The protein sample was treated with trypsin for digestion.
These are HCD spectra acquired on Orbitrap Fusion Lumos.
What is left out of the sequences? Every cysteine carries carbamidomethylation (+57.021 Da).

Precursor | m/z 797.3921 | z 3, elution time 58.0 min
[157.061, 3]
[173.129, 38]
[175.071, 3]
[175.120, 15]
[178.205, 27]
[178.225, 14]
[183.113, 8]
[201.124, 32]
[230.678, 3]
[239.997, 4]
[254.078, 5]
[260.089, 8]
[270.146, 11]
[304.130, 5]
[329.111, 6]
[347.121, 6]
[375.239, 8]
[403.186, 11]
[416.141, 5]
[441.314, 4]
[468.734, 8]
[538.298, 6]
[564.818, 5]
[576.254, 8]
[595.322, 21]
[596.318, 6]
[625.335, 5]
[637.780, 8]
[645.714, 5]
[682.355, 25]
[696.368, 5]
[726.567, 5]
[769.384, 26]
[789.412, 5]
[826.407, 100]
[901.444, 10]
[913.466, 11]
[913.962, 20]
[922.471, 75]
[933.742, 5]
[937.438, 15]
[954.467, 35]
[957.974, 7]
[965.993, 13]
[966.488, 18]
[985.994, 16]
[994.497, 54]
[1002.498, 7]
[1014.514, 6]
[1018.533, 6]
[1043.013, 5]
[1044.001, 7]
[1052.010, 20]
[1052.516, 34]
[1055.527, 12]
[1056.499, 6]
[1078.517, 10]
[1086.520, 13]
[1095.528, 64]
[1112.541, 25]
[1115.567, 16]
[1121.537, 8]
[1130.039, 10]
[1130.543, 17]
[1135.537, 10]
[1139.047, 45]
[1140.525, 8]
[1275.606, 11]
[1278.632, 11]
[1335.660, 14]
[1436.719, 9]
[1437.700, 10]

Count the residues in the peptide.
23 residues in total.

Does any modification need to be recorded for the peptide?
Modifications to report: none.

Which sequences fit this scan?
LSSDGSPTRITYGTQGSSGYSLR (high)

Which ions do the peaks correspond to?
826.407 -> y8, 922.471 -> y17(2+), 1095.528 -> y21(2+), 994.497 -> y19(2+), 1139.047 -> y22(2+), 173.129 -> a2, 954.467 -> y9, 1052.516 -> y20(2+) 13C, 201.124 -> b2, 769.384 -> y7, 1112.541 -> y11, 682.355 -> y6, 595.322 -> y5, 1052.010 -> y20(2+), 913.962 -> y17-NH3(2+), 966.488 -> y18(2+) 13C, 1130.543 -> y22-NH3(2+), 1115.567 -> b11, 985.994 -> y19-NH3(2+), 175.120 -> y1, 937.438 -> y9-NH3, 1335.660 -> b13, 965.993 -> y18(2+), 1086.520 -> y21-H2O(2+), 1055.527 -> y10, 913.466 -> y17-H2O(2+), 1278.632 -> b12, 270.146 -> b3-H2O, 1275.606 -> y12, 403.186 -> b4, 1130.039 -> y22-H2O(2+), 901.444 -> b9, 1436.719 -> b14, 260.089 -> SDG internal, 375.239 -> y3, 183.113 -> b2-H2O, 468.734 -> y9-H2O(2+), 1014.514 -> b10, 347.121 -> SSDG internal, 538.298 -> y4, 1043.013 -> y20-H2O(2+), 175.071 -> SS internal, 157.061 -> SS-H2O internal

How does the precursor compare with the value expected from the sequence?
Computed m/z 797.3909, giving +1.5 ppm error.